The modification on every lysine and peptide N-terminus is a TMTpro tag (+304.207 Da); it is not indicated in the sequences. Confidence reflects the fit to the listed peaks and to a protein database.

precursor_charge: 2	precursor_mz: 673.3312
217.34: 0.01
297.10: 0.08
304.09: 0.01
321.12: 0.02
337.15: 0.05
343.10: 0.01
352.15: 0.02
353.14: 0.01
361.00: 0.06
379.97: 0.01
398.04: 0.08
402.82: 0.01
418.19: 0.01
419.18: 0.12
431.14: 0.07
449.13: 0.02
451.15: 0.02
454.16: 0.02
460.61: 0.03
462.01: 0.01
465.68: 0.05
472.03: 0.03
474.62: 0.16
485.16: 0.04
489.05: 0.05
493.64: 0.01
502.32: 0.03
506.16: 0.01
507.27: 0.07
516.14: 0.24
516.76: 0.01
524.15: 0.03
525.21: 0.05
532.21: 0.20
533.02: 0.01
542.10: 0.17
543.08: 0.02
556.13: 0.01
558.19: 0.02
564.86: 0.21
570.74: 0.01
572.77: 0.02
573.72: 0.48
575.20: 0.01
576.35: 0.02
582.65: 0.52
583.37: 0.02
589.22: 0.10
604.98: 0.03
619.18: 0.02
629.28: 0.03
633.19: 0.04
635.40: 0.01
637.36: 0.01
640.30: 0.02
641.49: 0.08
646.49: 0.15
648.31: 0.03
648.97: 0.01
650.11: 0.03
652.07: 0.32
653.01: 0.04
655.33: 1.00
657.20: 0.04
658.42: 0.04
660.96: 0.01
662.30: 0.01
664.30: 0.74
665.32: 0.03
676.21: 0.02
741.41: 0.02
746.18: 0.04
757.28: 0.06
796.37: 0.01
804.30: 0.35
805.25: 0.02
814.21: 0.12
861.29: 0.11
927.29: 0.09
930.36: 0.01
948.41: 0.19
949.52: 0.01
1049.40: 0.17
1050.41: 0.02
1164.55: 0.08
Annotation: 297.10: y2 +DY | 398.04: y3 +T | 485.16: y4 +S | 542.10: y5 +G | 757.28: y7 +SQ | 814.21: y8 +G | 927.29: y9 +I | 419.18: b1 +N | 532.21: b2 +I | 589.22: b3 +G | 804.30: b5 +SQ | 861.29: b6 +G | 948.41: b7 +S | 1049.40: b8 +T | 1164.55: b9 +D | 524.15: y5-H2O | 658.42: b4-H2O | 648.31: a4 | 664.30: parent-H2O++ | 533.02: b2 iso1 | 543.08: y5 iso1 | 805.25: b5 iso1 | 949.52: b7 iso1 | 1050.41: b8 iso1
Assignment: NIGSQGSTDY, 99%
Formula: C50[13C]7H89N13[15N]2O22 | Precursor mass error: -0.3 ppm | Matched intensity: 39% | Bond coverage: 8 of 9 | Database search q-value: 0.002 | Organism: Homo sapiens | Observed mass: 1344.648 Da | Peptide ends: one end was not made by the enzyme | Order not fixed by the main ion series: S4-Q5

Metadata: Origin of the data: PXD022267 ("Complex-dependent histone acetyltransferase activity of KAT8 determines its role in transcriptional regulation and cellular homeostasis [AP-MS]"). Sample from Homo sapiens. Conditions of this sample: strain: THP-1; material: cells, anti-FLAG immunoprecipitate; treatment: anti-FLAG pull-down; mixed bait: parental, FLAG-KANSL2, FLAG-KANSL3, FLAG-KAT8. For digestion, trypsin was used. Precursors were fragmented using CID; instrument: Orbitrap Fusion Lumos. Fragment m/z values are accurate only to about 0.5.